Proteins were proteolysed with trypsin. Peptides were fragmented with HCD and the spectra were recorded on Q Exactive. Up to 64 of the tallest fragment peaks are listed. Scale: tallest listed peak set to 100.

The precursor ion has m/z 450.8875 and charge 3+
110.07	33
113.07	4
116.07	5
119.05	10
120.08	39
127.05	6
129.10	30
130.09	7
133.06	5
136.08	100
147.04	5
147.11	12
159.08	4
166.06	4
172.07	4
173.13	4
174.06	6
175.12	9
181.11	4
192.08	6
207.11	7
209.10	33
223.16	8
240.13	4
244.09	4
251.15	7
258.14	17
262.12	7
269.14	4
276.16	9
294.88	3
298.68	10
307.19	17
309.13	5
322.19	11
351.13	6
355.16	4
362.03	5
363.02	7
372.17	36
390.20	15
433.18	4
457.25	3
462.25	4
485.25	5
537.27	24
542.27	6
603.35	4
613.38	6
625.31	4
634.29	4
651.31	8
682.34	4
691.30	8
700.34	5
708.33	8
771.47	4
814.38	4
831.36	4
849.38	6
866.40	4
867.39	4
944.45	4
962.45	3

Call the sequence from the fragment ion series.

Precursor at m/z 450.8875 and 3+, hence neutral mass 1349.641 Da.

y ions in order from the C-terminus, measured from water plus a proton (19.018):
y1 147.11: +128.09 = K
y2 276.16: +129.05 = E
y3 390.20: +114.04 = N
y4 537.27: +147.07 = F
y5 651.31: +114.04 = N
y6 708.33: +57.02 = G
y8 866.40: +158.07 = perhaps A + S, or G + T (order unknown)
The gap from the last y ion to the whole peptide (MH+) is 484.25, which corresponds to a gap, left open

The b ladder begins at 1.007 (a proton) and is read from the N-terminus:
b ion 372.17: +371.16 = a gap, left open
b ion 485.25: +113.08 = L/I
b ion 542.27: +57.02 = G
b ion 700.34: +158.07 = perhaps A + S, or G + T (order unknown)
b ion 814.38: +114.04 = N

b 542.27 plus y 708.33 differs from the neutral mass plus two protons by 101.06 = T

Result: [371.16]LGTGNFNEK, incomplete where a mass is shown. Each L may be isoleucine.

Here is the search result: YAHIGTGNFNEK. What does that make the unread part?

YAH weighs 371.159, for the gap of 371.16.
Calculated mass 1349.636 Da; observed 1349.641 Da.

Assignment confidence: almost certain
Peak identities: imm H = 110.07, imm F = 120.08, y1-18 = 129.10, y1-17 = 130.09, imm Y = 136.08, y1 = 147.11, internal GT = 159.08, internal GN = 172.07, internal AH-28 = 181.11, a2 = 207.11, internal AH = 209.10, internal HI-28 = 223.16, internal NE = 244.09, internal HI = 251.15, y2-18 = 258.14, internal NF = 262.12, y4^2 = 269.14, y2 = 276.16, internal AHI = 322.19, b3 = 372.17, y3 = 390.20, internal GNFN = 433.18, a4 = 457.25, b4 = 485.25, y4 = 537.27, b5 = 542.27, b6-18 = 625.31, y5-17 = 634.29, y5 = 651.31, b7-18 = 682.34, y6-17 = 691.30, b7 = 700.34, y6 = 708.33, b8 = 814.38, y8-17 = 849.38, y8 = 866.40, y9-17 = 962.45